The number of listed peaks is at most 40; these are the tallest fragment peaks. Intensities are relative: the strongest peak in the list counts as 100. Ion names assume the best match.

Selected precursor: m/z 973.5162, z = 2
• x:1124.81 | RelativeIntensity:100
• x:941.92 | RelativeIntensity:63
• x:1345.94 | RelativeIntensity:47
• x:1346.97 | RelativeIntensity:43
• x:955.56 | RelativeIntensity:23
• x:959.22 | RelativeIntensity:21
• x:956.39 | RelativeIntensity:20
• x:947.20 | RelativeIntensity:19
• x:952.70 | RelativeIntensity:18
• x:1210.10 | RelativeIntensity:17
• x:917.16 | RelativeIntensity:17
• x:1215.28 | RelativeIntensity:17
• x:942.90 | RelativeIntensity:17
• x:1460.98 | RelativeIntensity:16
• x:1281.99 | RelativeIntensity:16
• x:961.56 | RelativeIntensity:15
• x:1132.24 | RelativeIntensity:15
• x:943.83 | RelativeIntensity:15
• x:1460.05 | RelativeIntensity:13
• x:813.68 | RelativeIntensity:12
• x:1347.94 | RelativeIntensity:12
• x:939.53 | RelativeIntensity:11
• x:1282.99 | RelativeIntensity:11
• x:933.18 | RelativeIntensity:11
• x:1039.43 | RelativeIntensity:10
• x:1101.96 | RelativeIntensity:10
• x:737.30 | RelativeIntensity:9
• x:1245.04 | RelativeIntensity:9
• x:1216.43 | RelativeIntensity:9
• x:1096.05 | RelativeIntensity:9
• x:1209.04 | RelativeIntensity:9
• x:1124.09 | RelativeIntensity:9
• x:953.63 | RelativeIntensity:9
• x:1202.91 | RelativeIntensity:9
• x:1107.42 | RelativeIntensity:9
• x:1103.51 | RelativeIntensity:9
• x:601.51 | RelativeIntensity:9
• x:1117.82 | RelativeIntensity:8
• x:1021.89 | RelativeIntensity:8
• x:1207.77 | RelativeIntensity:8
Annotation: 601.51 is b5+, 917.16 is y15++, 1117.82 is y9+, 1345.94 is y11+, 1346.97 is y11+ 13C, 1460.05 is y12+
Shortlist: {"LPYLNPMNM(ox)LQVEVLR": "80%", "LPYLNPM(ox)NMLQVEVLR": "10%"}
Too few site-determining ions to place the modification firmly.
Neutral mass: 1945.018 Da

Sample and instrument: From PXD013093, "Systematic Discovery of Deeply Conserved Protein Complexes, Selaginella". Sample from Selaginella moellendorffii. The sample: run type: fraction series; material: green tissue; extract: native protein extract, size exclusion chromatography; fraction: SEC fraction 06. The protease here was trypsin. Instrument | Orbitrap Fusion Lumos. Fragment masses are of low resolution, good to about 0.5 m/z.